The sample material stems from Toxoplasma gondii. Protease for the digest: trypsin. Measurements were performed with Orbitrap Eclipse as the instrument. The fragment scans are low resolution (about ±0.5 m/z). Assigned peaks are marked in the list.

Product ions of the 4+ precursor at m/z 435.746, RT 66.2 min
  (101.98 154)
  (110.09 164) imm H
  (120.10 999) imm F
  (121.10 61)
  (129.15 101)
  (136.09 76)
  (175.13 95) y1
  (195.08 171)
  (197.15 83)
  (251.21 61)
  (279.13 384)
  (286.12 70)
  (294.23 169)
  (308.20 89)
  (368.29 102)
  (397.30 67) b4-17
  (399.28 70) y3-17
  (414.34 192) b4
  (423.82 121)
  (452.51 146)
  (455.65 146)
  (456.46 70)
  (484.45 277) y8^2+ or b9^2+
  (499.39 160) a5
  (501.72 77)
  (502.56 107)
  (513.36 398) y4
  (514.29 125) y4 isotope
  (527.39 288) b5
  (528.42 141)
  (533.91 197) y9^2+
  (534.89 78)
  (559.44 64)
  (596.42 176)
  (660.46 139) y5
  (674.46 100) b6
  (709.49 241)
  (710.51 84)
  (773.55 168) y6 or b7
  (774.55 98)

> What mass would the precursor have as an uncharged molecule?
Using (m/z − 1.00728) × 4, the mass is 1738.955 Da.

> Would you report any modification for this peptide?
Yes. On the peptide: oxidation on M11.

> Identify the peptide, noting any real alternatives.
1. KIGDLFVGHLM(+15.99)PQLR | near certain

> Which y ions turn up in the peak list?
y1, y4, y5 and y9.